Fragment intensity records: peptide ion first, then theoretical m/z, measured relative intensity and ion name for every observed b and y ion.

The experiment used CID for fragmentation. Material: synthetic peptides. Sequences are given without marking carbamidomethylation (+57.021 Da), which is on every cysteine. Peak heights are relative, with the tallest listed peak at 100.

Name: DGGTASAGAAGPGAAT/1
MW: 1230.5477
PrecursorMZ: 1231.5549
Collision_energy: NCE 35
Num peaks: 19
416.214 8 y5+
473.235 18 y6+
544.273 21 y7+
615.310 5 y8+
617.253 3 b8+
672.331 24 y9+
688.290 5 b9+
743.368 12 y10+
759.327 27 b10+
816.348 25 b11+
830.400 14 y11+
901.437 6 y12+
913.401 2 b12+
970.422 8 b13+
1002.485 2 y13+
1041.460 63 b14+
1059.506 10 y14+
1112.497 100 b15+
1116.528 4 y15+

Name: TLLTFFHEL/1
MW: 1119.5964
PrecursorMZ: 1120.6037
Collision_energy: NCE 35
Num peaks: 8
398.203 14 y3+
545.272 18 y4+
692.340 8 y5+
723.408 5 b6+
793.388 16 y6+
860.466 46 b7+
906.472 11 y7+
989.509 100 b8+

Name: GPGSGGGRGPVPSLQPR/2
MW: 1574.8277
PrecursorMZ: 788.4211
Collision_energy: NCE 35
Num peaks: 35
272.172 5 y2+
299.135 1 b4+
356.156 1 b5+
400.230 2 y3+
413.178 1 b6+
440.225 1 b11++
470.199 1 b7+
488.752 3 b12++
513.314 5 y4+
532.268 2 b13++
553.825 2 y10++
582.336 3 y11++
588.810 3 b14++
600.346 4 y5+
610.847 3 y12++
626.300 16 b8+
639.357 7 y13++
652.839 4 b15++
682.873 4 y14++
683.322 7 b9+
697.399 40 y6+
701.365 3 b16++
711.384 11 y15++
759.910 4 y16++
780.375 100 b10+
796.468 2 y7+
879.443 28 b11+
893.520 17 y8+
950.542 47 y9+
976.496 3 b12+
1063.528 3 b13+
1176.612 10 b14+
1277.707 2 y13+
1304.671 31 b15+
1401.723 3 b16+

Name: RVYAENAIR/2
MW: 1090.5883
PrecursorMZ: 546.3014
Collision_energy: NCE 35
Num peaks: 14
175.119 50 y1+
359.240 7 y3+
367.185 14 b6++
402.704 21 b7++
473.283 100 y4+
490.277 21 b4+
602.326 21 y5+
619.320 71 b5+
673.363 21 y6+
733.363 43 b6+
804.400 86 b7+
836.426 57 y7+
917.484 93 b8+
935.495 64 y8+

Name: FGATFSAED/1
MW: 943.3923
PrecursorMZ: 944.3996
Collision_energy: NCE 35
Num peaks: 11
334.124 4 y3+
377.182 4 b4+
421.157 6 y4+
524.250 27 b5+
568.225 29 y5+
611.282 20 b6+
669.273 29 y6+
682.320 47 b7+
740.310 18 y7+
797.331 18 y8+
811.362 100 b8+